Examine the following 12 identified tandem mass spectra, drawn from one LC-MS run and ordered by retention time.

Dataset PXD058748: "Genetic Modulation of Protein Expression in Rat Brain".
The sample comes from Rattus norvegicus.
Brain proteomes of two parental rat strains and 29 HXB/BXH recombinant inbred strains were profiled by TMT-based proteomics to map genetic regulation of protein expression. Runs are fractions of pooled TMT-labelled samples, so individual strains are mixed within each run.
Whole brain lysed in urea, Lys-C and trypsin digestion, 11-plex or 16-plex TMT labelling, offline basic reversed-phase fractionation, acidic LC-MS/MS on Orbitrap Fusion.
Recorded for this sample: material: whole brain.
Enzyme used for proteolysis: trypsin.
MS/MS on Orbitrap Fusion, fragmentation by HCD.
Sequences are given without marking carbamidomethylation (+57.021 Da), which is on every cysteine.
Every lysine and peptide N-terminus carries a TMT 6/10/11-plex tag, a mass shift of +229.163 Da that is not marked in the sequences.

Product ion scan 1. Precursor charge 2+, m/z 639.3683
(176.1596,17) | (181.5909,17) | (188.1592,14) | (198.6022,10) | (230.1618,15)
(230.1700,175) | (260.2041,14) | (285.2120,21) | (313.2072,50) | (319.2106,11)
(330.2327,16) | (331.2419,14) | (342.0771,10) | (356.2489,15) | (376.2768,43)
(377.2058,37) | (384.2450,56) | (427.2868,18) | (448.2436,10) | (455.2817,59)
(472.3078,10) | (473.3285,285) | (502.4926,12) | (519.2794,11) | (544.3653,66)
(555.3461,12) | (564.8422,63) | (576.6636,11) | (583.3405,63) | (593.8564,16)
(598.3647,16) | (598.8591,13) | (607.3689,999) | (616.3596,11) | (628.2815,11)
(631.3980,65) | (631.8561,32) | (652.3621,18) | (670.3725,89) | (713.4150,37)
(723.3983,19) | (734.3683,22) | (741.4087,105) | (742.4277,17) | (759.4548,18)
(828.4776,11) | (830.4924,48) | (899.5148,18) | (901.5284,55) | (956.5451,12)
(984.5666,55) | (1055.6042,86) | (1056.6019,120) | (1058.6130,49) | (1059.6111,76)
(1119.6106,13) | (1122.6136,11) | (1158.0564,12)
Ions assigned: y(1) at 376.2768, y(2) at 473.3285, y(3) at 544.3653, y(4) at 631.3980, y(5) at 759.4548, y(6) at 830.4924, y(7) at 901.5284, b(1) at 377.2058, b(2) at 448.2436, b(3) at 519.2794, b(5) at 734.3683, y(5)-NH3 at 742.4277, b(2)-CH4SO at 384.2450, b(3)-CH4SO at 455.2817, b(4)-CH4SO at 583.3405, b(5)-CH4SO at 670.3725, b(6)-CH4SO at 741.4087, precursor-CH4SO 2+ at 607.3689, intact tag at 230.1700
Peptide candidates:
- M[Oxidation]AAQSAPK | 99%
Mods: oxidation on M1 | Elemental formula: C49[13C]8H98N12[15N]2O16S

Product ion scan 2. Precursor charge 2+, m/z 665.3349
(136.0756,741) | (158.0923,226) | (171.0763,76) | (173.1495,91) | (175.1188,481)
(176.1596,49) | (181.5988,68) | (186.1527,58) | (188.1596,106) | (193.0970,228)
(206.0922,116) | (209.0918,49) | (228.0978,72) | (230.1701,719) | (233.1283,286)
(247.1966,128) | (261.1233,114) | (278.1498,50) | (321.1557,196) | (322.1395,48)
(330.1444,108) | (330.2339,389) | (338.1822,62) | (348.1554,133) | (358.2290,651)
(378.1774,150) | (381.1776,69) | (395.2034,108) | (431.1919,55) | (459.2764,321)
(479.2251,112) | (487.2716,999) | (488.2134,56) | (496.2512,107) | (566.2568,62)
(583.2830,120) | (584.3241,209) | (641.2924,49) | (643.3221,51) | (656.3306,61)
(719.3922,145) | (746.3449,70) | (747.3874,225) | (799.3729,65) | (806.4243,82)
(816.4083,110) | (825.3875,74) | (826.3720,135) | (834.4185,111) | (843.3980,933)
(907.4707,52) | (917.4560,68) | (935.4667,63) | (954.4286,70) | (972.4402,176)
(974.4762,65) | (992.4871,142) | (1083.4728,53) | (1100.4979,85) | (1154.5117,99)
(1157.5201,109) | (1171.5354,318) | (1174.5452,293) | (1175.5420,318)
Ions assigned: y(1) at 175.1188, y(2) at 338.1822, y(3) at 395.2034, y(4) at 496.2512, y(5) at 583.2830, y(6) at 746.3449, y(7) at 843.3980, y(8) at 972.4402, b(1) at 358.2290, b(2) at 487.2716, b(3) at 584.3241, b(4) at 747.3874, b(5) at 834.4185, b(6) at 935.4667, b(7) at 992.4871, y(1)-NH3 at 158.0923, y(2)-NH3 at 321.1557, y(3)-NH3 at 378.1774, y(4)-NH3 at 479.2251, y(5)-NH3 at 566.2568, y(7)-H2O at 825.3875, y(7)-NH3 at 826.3720, y(8)-H2O at 954.4286, b(5)-H2O at 816.4083, b(6)-H2O at 917.4560, b(7)-H2O at 974.4762, a(1) at 330.2339, a(2) at 459.2764, a(4) at 719.3922, a(5) at 806.4243, a(6) at 907.4707, precursor-H2O 2+ at 656.3306, int PY-CO at 233.1283, int PY at 261.1233, int TGY at 322.1395, int PYS-H2O at 330.1444, int PYS at 348.1554, Imm-Y at 136.0756, intact tag at 230.1701
Peptide candidates:
- QEPYSTGYR | 99%
Mods: only the fixed ones | Elemental formula: C56[13C]4H89N14[15N]O19

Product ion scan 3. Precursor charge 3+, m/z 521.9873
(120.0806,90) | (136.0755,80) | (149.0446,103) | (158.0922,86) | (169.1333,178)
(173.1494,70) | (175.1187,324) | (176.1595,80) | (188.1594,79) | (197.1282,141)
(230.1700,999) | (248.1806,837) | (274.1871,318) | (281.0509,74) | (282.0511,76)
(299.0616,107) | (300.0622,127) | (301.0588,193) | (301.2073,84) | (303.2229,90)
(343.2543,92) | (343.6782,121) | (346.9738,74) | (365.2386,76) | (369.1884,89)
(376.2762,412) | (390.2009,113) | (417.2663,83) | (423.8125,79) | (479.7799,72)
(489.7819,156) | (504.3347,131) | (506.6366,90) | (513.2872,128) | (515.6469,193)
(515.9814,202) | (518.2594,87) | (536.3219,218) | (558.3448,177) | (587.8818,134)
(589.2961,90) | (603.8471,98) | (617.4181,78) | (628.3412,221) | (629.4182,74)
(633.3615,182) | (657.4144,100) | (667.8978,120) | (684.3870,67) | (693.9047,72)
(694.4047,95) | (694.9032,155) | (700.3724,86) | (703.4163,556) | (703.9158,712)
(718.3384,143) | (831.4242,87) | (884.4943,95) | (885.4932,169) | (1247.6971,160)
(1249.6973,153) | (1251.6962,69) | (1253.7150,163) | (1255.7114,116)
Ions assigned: y(1) at 376.2762, y(3) 2+ at 423.8125, y(6) 2+ at 587.8818, b(1) at 390.2009, b(2) at 518.2594, b(3) at 589.2961, b(4) at 718.3384, b(5) at 831.4242, precursor-H2O 3+ at 515.9814, intact tag at 230.1700
Peptide candidates:
- CQAELKK | 90%
Mods: only the fixed ones | Elemental formula: C60[13C]12H125N14[15N]3O18S

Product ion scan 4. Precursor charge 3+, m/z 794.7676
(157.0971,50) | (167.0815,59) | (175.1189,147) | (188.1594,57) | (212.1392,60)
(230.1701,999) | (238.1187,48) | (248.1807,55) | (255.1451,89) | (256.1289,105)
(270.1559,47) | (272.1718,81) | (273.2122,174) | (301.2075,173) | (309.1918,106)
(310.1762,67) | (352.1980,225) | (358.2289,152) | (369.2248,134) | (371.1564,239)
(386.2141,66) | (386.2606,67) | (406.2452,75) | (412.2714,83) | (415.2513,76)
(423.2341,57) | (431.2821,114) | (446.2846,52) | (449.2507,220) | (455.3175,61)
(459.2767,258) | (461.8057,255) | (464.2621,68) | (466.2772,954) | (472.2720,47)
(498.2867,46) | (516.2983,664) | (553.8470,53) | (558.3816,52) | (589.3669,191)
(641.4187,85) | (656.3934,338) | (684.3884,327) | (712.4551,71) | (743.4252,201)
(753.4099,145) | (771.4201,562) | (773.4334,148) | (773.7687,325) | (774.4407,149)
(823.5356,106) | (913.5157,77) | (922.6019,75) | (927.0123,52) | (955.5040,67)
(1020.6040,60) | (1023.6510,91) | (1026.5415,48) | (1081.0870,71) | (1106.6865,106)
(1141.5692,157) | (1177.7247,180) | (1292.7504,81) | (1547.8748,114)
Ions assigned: y(1) at 175.1189, y(2) at 272.1718, y(3) at 369.2248, y(4) at 466.2772, y(5) at 823.5356, y(5) 2+ at 412.2714, y(6) at 922.6019, y(6) 2+ at 461.8057, y(7) at 1023.6510, b(1) at 301.2075, b(2) at 358.2289, b(3) at 459.2767, b(4) at 516.2983, b(6) at 684.3884, b(7) at 771.4201, b(9) at 955.5040, b(10) at 1026.5415, b(11) at 1141.5692, y(2)-NH3 at 255.1451, y(3)-NH3 at 352.1980, y(4)-NH3 at 449.2507, y(8)-CH4SO at 1106.6865, y(9)-CH4SO at 1177.7247, y(10)-CH4SO at 1292.7504, y(13)-CH4SO at 1547.8748, b(4)-H2O at 498.2867, b(7)-H2O at 753.4099, a(1) at 273.2122, a(3) at 431.2821, a(6) at 656.3934, a(7) at 743.4252, precursor-CH4SO 3+ at 773.4334, int TGP-H2O at 238.1187, int TGP at 256.1289, int PSAD at 371.1564, int KP at 455.3175, int TVK at 558.3816, intact tag at 230.1701, precursor-CH4SO 3+ M+1 at 773.7687
Peptide candidates:
- AGTGPASPSADAM[Oxidation]TVKPPPR | 99%
Mods: oxidation on M13 | Elemental formula: C97[13C]8H174N26[15N]2O32S

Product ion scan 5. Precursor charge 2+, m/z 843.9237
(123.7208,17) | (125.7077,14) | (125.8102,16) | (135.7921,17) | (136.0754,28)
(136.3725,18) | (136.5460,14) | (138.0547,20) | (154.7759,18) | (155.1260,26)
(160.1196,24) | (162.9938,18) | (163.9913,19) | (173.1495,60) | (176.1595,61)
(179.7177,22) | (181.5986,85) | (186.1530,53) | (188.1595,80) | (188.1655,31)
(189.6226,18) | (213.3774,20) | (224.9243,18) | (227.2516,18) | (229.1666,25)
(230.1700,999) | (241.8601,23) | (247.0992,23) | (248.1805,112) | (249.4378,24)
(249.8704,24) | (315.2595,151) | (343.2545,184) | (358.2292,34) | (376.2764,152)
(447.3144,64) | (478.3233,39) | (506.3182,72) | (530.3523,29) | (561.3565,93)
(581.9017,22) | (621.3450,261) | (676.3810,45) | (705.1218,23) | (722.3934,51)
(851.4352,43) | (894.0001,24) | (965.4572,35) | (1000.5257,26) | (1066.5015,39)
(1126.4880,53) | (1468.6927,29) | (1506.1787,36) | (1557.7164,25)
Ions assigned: y(1) at 376.2764, y(2) at 447.3144, y(3) at 561.3565, y(4) at 676.3810, y(6) at 965.4572, y(7) at 1066.5015, b(1) at 343.2545, b(2) at 506.3182, b(3) at 621.3450, b(4) at 722.3934, b(5) at 851.4352, b(7) at 1126.4880, a(1) at 315.2595, a(2) at 478.3233, Imm-Y at 136.0754, intact tag at 230.1700
Peptide candidates:
- LYDTECDNAK | 99%
Mods: only the fixed ones | Elemental formula: C66[13C]8H117N15[15N]2O25S

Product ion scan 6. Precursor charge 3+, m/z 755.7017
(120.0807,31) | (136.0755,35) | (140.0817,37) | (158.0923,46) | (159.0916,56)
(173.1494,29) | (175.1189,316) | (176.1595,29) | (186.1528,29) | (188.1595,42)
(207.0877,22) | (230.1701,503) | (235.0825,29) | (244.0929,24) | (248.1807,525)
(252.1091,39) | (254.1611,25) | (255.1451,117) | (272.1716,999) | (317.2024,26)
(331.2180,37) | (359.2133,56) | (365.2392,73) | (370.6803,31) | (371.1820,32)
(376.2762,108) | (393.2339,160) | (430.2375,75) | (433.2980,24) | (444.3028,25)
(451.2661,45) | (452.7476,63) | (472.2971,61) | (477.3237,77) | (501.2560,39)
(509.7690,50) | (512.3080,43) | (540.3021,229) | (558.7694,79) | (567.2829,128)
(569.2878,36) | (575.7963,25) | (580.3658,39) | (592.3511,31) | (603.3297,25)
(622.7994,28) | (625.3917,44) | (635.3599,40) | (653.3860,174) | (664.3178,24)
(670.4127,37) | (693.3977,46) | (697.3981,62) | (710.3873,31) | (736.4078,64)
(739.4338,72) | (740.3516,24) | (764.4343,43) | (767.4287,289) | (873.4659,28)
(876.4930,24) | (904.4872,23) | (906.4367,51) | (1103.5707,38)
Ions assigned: y(1) at 175.1189, y(2) at 272.1716, b(1) at 393.2339, b(2) at 540.3021, b(3) at 653.3860, b(4) at 767.4287, b(5) at 904.4872, b(5) 2+ at 452.7476, b(6) 2+ at 509.7690, b(7) 2+ at 567.2829, y(1)-NH3 at 158.0923, y(2)-H2O at 254.1611, y(2)-NH3 at 255.1451, b(6)-NH3 2+ at 501.2560, b(7)-NH3 2+ at 558.7694, b(8)-NH3 2+ at 622.7994, a(1) at 365.2392, a(2) at 512.3080, a(3) at 625.3917, a(4) at 739.4338, a(5) at 876.4930, int DQ at 244.0929, int NH at 252.1091, Imm-F at 120.0807, Imm-Y at 136.0755, Imm-W at 159.0916, intact tag at 230.1701
Peptide candidates:
- YFLNHNDQTTTWQDPR | 99%
Mods: only the fixed ones | Elemental formula: C98[13C]4H146N27[15N]O31

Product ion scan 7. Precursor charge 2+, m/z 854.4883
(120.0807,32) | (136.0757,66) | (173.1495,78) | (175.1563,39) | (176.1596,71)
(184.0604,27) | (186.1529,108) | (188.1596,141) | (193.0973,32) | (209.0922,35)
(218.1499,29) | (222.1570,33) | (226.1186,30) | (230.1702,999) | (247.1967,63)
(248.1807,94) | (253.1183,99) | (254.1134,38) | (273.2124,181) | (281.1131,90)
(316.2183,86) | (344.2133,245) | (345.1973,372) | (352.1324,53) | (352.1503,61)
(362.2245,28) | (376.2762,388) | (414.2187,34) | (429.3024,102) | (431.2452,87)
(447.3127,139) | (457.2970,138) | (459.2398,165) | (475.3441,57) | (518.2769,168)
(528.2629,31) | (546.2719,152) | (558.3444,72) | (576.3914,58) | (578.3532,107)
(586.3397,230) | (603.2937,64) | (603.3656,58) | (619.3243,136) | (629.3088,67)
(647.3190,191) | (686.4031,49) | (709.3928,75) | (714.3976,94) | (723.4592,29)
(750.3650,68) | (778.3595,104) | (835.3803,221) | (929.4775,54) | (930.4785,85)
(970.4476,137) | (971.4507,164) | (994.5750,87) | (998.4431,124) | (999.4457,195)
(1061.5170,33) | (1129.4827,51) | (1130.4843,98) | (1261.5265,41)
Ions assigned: y(1) at 376.2762, y(2) at 475.3441, y(3) at 576.3914, y(4) at 723.4592, y(7) at 994.5750, b(1) at 344.2133, b(2) at 457.2970, b(3) at 586.3397, b(4) at 714.3976, a(1) at 316.2183, a(2) at 429.3024, a(3) at 558.3444, a(4) at 686.4031, Imm-F at 120.0807, intact tag at 230.1702
Peptide candidates:
- NLEQPSSFTVK | 99%
Mods: only the fixed ones | Elemental formula: C71[13C]8H128N16[15N]2O23
Probable co-eluting peptide: DNSTMGYMMAK, 2+, precursor 853.92. Ions: y(2) at 447.3127, b(2) at 459.2398, b(3) at 546.2719, y(3) at 578.3532, b(4) at 647.3190, y(4) at 709.3928, b(5) at 778.3595, b(6) at 835.3803, y(6) at 929.4775, b(7) at 998.4431, b(8) at 1129.4827

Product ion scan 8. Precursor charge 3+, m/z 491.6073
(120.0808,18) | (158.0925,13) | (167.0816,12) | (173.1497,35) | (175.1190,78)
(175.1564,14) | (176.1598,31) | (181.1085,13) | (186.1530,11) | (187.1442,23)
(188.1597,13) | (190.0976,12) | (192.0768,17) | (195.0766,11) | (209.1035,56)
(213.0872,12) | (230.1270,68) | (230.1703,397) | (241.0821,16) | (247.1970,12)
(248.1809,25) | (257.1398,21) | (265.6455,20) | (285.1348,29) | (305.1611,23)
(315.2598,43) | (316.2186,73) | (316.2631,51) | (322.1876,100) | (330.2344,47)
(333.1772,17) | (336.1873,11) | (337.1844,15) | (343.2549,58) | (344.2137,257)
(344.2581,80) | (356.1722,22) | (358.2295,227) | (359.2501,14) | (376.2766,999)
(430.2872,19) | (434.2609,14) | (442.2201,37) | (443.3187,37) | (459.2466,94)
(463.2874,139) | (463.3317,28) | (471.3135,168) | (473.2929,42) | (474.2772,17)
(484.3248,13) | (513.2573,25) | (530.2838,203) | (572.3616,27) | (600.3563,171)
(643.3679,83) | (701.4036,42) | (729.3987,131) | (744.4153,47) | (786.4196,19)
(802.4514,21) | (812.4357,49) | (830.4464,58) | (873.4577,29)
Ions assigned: y(1) at 175.1190, y(2) at 322.1876, y(3) at 459.2466, y(3) 2+ at 230.1270, y(4) at 530.2838, y(4) 2+ at 265.6455, y(5) at 643.3679, y(6) at 744.4153, y(7) at 873.4577, b(1) at 358.2295, b(2) at 471.3135, b(3) at 600.3563, b(4) at 729.3987, b(5) at 830.4464, y(1)-NH3 at 158.0925, y(2)-NH3 at 305.1611, y(3)-NH3 at 442.2201, y(4)-NH3 at 513.2573, b(5)-H2O at 812.4357, a(1) at 330.2344, a(2) at 443.3187, a(3) at 572.3616, a(4) at 701.4036, a(5) at 802.4514, int AHF at 356.1722, Imm-F at 120.0808, intact tag at 230.1703
Peptide candidates:
- QIEETLAHFR | 99%
Mods: only the fixed ones | Elemental formula: C63[13C]4H106N17[15N]O19

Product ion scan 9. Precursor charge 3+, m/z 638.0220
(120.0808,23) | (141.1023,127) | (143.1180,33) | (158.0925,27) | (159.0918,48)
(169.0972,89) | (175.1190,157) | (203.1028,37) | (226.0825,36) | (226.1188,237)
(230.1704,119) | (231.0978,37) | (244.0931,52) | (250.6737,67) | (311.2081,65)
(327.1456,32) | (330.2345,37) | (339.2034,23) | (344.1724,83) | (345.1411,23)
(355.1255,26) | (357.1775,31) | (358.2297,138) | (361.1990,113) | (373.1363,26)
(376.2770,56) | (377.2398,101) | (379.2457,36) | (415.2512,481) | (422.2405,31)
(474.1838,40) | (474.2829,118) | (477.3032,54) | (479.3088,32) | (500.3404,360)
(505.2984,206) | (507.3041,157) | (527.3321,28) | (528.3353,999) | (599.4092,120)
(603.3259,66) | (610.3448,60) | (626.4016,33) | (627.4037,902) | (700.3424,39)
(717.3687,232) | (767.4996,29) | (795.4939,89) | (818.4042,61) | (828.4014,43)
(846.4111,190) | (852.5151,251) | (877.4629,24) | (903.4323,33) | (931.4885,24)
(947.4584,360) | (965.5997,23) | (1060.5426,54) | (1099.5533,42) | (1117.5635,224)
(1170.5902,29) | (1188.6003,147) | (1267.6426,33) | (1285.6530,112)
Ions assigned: y(1) at 175.1190, y(2) at 361.1990, y(3) at 474.2829, y(4) at 603.3259, y(5) at 717.3687, y(6) at 846.4111, y(7) at 947.4584, y(8) at 1060.5426, y(9) at 1117.5635, y(10) at 1188.6003, y(11) at 1285.6530, b(1) at 358.2297, b(2) at 415.2512, b(3) at 528.3353, b(4) at 627.4037, b(6) at 795.4939, b(7) at 852.5151, b(8) at 965.5997, y(1)-NH3 at 158.0925, y(2)-NH3 at 344.1724, y(5)-NH3 at 700.3424, y(6)-H2O at 828.4014, y(9)-H2O at 1099.5533, y(10)-H2O at 1170.5902, y(11)-H2O at 1267.6426, a(1) at 330.2345, a(3) at 500.3404, a(4) at 599.4092, a(6) at 767.4996, int PA-CO at 141.1023, int PA at 169.0972, int TE-CO at 203.1028, int EN-H2O at 226.0825, int PAG at 226.1188, int TE at 231.0978, int EN at 244.0931, int PAGL at 339.2034, int TEN at 345.1411, int ENE-H2O at 355.1255, int NEL at 357.1775, int ENE at 373.1363, int TENE at 474.1838, Imm-W at 159.0918, intact tag at 230.1704
Peptide candidates:
- QGIVPAGLTENELWR | 99%
Mods: only the fixed ones | Elemental formula: C83[13C]4H139N22[15N]O25

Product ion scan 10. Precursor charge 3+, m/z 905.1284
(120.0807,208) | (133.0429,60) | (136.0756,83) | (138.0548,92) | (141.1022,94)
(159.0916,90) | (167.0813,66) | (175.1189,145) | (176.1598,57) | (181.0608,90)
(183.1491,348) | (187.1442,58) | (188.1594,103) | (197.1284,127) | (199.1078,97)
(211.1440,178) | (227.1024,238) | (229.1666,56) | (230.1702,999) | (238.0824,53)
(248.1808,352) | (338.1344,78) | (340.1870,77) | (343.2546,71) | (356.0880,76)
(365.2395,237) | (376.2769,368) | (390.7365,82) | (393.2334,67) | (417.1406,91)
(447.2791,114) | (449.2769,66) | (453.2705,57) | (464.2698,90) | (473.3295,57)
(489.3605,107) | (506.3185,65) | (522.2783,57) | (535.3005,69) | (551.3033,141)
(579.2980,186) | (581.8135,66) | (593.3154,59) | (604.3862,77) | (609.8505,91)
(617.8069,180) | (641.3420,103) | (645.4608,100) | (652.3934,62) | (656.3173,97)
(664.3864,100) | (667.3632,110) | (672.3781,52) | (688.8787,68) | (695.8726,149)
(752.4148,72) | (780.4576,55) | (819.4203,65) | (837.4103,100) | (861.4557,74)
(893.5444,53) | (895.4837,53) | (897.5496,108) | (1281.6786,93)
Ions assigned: y(1) at 376.2769, y(3) at 652.3934, y(4) at 780.4576, y(5) at 893.5444, b(2) at 464.2698, b(3) at 579.2980, b(8) 2+ at 617.8069, b(12) 2+ at 837.4103, b(5)-NH3 at 819.4203, a(3) at 551.3033, Imm-F at 120.0807, Imm-W at 159.0916, intact tag at 230.1702
Peptide candidates:
- FSDTRPWDPLNDM[Oxidation]IQFEK | 90%
Mods: oxidation on M13 | Elemental formula: C117[13C]8H187N27[15N]2O36S

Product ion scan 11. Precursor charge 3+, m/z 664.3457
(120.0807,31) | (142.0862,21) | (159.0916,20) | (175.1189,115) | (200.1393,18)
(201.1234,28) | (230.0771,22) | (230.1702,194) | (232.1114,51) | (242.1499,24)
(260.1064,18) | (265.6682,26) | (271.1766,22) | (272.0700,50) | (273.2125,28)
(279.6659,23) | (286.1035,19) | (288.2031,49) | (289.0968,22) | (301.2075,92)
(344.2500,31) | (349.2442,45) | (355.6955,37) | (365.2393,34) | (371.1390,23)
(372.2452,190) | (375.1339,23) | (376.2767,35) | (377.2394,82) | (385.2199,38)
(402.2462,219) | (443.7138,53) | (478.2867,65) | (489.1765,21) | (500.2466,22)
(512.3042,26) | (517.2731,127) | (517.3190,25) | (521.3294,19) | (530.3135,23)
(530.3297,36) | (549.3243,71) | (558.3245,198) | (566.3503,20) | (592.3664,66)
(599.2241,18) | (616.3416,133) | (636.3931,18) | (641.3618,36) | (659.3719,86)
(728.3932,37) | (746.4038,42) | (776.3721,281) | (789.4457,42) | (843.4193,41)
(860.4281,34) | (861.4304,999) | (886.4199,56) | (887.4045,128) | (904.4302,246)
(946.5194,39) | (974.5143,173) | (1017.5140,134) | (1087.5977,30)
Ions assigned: y(1) at 175.1189, y(2) at 288.2031, y(3) at 402.2462, y(4) at 517.2731, y(5) at 616.3416, y(6) at 776.3721, y(7) at 904.4302, y(8) at 1017.5140, b(1) at 301.2075, b(2) at 372.2452, b(3) at 558.3245, b(4) at 659.3719, b(5) at 746.4038, b(6) at 861.4304, b(7) at 974.5143, b(8) at 1087.5977, y(2)-NH3 at 271.1766, y(3)-NH3 at 385.2199, y(4)-NH3 at 500.2466, y(7)-H2O at 886.4199, y(7)-NH3 at 887.4045, y(7)-H2O 2+ at 443.7138, b(4)-H2O at 641.3618, b(5)-H2O at 728.3932, b(6)-H2O at 843.4193, a(1) at 273.2125, a(2) at 344.2500, a(3) at 530.3297, a(7) at 946.5194, int DN at 230.0771, int CV-CO at 232.1114, int IQ at 242.1499, int CV at 260.1064, int QC at 289.0968, int CVD at 375.1339, int CVDN at 489.1765, Imm-W at 159.0916, intact tag at 230.1702
Peptide candidates:
- AAWTSDIIQCVDNIR | 99%
Mods: only the fixed ones | Elemental formula: C83[13C]4H140N23[15N]O27S

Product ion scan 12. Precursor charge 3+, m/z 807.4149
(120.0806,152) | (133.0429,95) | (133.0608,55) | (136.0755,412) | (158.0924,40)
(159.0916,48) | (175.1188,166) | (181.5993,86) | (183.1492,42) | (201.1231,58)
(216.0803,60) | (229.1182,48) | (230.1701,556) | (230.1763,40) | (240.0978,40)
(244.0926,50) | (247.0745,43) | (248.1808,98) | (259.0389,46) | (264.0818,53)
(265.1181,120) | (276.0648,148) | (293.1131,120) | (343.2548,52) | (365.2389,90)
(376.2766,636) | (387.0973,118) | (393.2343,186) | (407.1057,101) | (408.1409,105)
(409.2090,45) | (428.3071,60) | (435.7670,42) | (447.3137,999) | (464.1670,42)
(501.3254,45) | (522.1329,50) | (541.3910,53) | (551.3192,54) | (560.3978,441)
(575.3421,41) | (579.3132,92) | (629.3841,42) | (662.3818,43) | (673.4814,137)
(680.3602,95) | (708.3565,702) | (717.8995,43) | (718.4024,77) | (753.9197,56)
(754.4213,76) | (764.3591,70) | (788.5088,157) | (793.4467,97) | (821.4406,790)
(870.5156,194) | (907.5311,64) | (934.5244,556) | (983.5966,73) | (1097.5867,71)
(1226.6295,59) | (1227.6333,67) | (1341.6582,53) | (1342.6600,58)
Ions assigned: y(1) at 376.2766, y(2) at 447.3137, y(3) at 560.3978, y(4) at 673.4814, y(5) at 788.5088, b(1) at 393.2343, b(2) at 579.3132, b(3) at 708.3565, b(4) at 821.4406, b(5) at 934.5244, b(6) at 1097.5867, b(7) at 1226.6295, b(8) at 1341.6582, a(1) at 365.2389, a(2) at 551.3192, a(3) at 680.3602, a(4) at 793.4467, int DL-CO at 201.1231, int DL at 229.1182, int MD at 247.0745, int YE-CO at 265.1181, int DC at 276.0648, int YE at 293.1131, int DCM at 407.1057, int YED at 408.1409, int DCMD at 522.1329, Imm-C(cam) at 133.0429, Imm-Y at 136.0755, Imm-W at 159.0916, intact tag at 230.1701, b(7) M+1 at 1227.6333, b(8) M+1 at 1342.6600
Peptide candidates:
- YWELIYEDCMDLIAK | 99%
Mods: only the fixed ones | Elemental formula: C106[13C]8H172N20[15N]2O31S2